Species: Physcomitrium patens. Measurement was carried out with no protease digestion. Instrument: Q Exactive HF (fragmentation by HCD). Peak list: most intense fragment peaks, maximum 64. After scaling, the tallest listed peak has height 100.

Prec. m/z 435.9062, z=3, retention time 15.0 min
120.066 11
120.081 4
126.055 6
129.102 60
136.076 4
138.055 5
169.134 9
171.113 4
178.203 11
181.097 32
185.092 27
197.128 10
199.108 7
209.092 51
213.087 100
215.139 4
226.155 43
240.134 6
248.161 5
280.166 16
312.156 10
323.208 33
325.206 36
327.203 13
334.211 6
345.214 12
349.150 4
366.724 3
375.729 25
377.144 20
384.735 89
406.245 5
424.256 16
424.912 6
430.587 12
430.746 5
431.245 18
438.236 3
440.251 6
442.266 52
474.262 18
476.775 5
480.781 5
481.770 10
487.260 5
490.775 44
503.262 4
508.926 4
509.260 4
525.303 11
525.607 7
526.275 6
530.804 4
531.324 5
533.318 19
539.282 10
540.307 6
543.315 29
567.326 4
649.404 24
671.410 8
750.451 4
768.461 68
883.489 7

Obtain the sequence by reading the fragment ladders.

The precursor at m/z 435.9062, charge 3+, has a neutral mass of 1304.697 Da.

From the C-terminus, the y series, with water plus one proton (19.018) as its origin:
y1 120.066: +101.048 = T
y2 248.161: +128.095 = K
y3 345.214: +97.053 = P
y4 442.266: +97.052 = P
y5 543.315: +101.049 = T
y6 671.410: +128.095 = K
y7 768.461: +97.051 = P
y8 883.489: +115.028 = D
Step from the final y ion to the whole peptide (MH+): 422.22 = an unread stretch

Together the steps give (422.22 Da)DPKTPPKT, with each open stretch written as its mass.

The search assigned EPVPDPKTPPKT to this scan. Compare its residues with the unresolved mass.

422.22: EPVP, 422.217 by calculation
Its calculated mass is 1304.698 Da, and the precursor gives 1304.697.

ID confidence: high
What each peak is: int PD 213.09, y7^2 384.74, y7 768.46, y4 442.27, b2-H2O 209.09, y9^2 490.78, int PK 226.16, int PPK 323.21, y5 543.32, int PD-CO 185.09, y7-H2O^2 375.73, int PKTPPK 649.40, y4-H2O 424.26, y3-H2O 327.20, y3 345.21, y5-H2O 525.30, y1 120.07, int VPD 312.16, int PDPKT 539.28, y9-H2O^2 481.77, int PV 197.13, int PV-CO 169.13, y6 671.41, y8 883.49, a2 199.11, y10^2 540.31, y2 248.16, y7-H2O 750.45, int PDPK 438.24